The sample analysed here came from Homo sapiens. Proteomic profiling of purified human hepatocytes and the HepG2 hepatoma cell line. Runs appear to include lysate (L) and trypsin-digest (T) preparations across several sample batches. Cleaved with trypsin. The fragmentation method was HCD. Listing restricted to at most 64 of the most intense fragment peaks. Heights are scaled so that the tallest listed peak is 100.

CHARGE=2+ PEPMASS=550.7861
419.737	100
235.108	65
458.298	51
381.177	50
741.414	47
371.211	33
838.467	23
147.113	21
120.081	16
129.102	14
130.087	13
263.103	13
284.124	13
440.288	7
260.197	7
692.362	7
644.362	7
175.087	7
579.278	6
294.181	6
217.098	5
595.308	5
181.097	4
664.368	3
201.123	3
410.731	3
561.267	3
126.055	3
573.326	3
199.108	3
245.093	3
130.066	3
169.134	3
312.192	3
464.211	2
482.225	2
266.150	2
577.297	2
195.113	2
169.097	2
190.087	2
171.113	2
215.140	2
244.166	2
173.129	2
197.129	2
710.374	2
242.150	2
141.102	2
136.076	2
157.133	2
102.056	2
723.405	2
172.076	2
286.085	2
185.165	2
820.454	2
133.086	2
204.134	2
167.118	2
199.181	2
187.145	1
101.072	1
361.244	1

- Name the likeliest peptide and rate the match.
  * DFPPADPTIK, firm, 99%

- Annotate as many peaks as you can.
  120.081  imm F
129.102  y1-H2O+
130.087  y1-NH3+
141.102  PA-CO internal
147.113  y1+
167.118  PP-CO internal
169.097  PA internal
171.113  PT-CO internal
181.097  PT-H2O internal
187.145  TI-CO internal
195.113  PP internal
197.129  TI-H2O internal
199.108  PT internal
215.140  TI internal
235.108  a2+
245.093  b2-H2O+
260.197  y2+
263.103  b2+
266.150  PPA internal
284.124  PAD internal
294.181  PTI-H2O internal
312.192  PTI internal
361.244  y3+
371.211  y7++
381.177  PPAD internal
410.731  y8-H2O++
419.737  y8++
440.288  y4-H2O+
458.298  y4+
482.225  PADPT internal
573.326  y5+
579.278  PPADPT internal
595.308  PADPTI internal
644.362  y6+
723.405  y7-H2O+
741.414  y7+
820.454  y8-H2O+
838.467  y8+

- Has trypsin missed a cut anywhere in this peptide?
  No, none.

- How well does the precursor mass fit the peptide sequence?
  m/z calculated: 550.7848. Resulting error: +2.4 ppm.

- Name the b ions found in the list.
  b2.